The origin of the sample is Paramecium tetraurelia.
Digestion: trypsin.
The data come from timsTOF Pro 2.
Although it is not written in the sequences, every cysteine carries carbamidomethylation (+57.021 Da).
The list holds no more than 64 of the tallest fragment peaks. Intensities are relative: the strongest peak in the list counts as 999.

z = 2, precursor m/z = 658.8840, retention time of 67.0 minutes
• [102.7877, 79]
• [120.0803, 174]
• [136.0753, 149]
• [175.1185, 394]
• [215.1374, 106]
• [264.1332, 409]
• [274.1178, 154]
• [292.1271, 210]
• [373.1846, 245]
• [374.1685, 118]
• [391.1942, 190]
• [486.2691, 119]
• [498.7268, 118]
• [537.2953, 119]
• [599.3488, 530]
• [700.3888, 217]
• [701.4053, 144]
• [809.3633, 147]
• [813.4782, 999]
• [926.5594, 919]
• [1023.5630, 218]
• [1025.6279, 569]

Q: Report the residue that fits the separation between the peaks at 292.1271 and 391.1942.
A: The step is 99.0671; valine (V) has residue mass 99.0684 and matches it.

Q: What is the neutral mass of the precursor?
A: Evaluating 2 × (m/z − 1.00728) gives 1315.753 Da.

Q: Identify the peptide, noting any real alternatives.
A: QYVILTPVLDR, 99%

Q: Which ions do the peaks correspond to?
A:
136.0753 immonium Y
175.1185 y(1)
215.1374 int(LT)
264.1332 a(2)
274.1178 b(2)-H2O
292.1271 b(2)
373.1846 b(3)-H2O
374.1685 b(3)-NH3
391.1942 b(3)
486.2691 b(4)-H2O
599.3488 y(5)
700.3888 y(6)
813.4782 y(7)
926.5594 y(8)
1025.6279 y(9)

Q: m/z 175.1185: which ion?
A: Peak m/z 175.1185 -> y(1): the last residue (R), charge 1+.

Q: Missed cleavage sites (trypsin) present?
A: The peptide contains none.

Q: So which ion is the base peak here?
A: For m/z 813.4782, the assignment is y(7): the last 7 residues (LTPVLDR), charge 1+.